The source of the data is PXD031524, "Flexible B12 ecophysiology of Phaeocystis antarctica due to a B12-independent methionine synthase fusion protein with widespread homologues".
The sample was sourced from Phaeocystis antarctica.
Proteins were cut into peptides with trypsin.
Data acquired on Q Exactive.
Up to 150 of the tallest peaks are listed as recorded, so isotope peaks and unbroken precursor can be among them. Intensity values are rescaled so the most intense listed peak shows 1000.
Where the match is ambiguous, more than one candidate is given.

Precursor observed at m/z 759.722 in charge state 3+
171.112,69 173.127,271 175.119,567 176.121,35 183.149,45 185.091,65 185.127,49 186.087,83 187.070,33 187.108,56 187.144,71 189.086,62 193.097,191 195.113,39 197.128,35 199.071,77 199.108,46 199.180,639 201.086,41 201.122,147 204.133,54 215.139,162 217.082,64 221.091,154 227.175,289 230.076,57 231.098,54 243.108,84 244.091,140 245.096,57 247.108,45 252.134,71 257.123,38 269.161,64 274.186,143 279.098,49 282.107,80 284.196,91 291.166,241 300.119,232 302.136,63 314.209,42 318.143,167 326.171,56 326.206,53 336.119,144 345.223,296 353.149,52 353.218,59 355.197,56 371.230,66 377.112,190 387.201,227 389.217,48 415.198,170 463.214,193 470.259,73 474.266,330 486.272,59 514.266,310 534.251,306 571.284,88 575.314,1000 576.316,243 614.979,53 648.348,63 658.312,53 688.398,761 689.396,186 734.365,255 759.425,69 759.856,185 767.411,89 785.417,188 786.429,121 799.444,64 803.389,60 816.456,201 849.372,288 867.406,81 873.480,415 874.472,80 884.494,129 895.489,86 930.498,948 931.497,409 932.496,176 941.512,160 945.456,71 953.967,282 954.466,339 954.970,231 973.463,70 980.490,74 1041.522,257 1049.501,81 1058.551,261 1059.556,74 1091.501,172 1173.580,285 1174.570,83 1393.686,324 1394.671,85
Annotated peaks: y1 +R at 175.119; y2 +V at 274.186; y3 +A at 345.223; y4 +E at 474.266; y5 +T at 575.314; y6 +L at 688.398; y7 +Q at 816.456; y8 +G at 873.480; y9 +G at 930.498; y10 +Q at 1058.551; y11 +D at 1173.580; y13 +GY at 1393.686; y18²⁺ at 953.967; b2 +LI at 227.175; b3 +G at 284.196; b4 +S at 371.230; b8 at 785.417; b9 +V at 884.494; b10 +G at 941.512; y10-NH3 at 1041.522; y18-NH3²⁺ at 945.456; b4-H2O at 353.218; b8-H2O at 767.411; a2 at 199.180; internal-IG at 171.112; internal-SP at 185.091; internal-QG at 186.087; internal-LT-CO at 187.144; internal-GY-CO at 193.097; internal-PP at 195.113; internal-LT-H2O at 197.128; internal-EA at 201.086; internal-LT at 215.139; internal-GY at 221.091; internal-TE at 231.098; internal-QGG at 243.108; internal-DQ at 244.091; internal-PPG at 252.134; internal-YD at 279.098; internal-TEA at 302.136; internal-PGY at 318.143; internal-GYD at 336.119; internal-IGSP at 355.197; internal-PPGY at 415.198; internal-PPGYV at 514.266; internal-PPGYVG at 571.284; y1 iso1 at 176.121; internal-DQ iso1 at 245.096; y5 iso1 at 576.316; y6 iso1 at 689.396; y9 iso1 at 931.497; y9 iso2 at 932.496; y18²⁺ iso1 at 954.466; y18²⁺ iso2 at 954.970; y10 iso1 at 1059.556
Possible peptides:
#1 LIGSPPGYVGYDQGGQLTEAVR, near certain, 99%
Modified residues: none
Share of listed intensity explained: 70%
Bonds covered: 17 of 21
Source protein: Clp protease ATP binding subunit (clpC, G9FI96)
Protein positions: 592-613
Protein's organism: Phaeocystis antarctica
Residues the ladder does not order: P5-Y8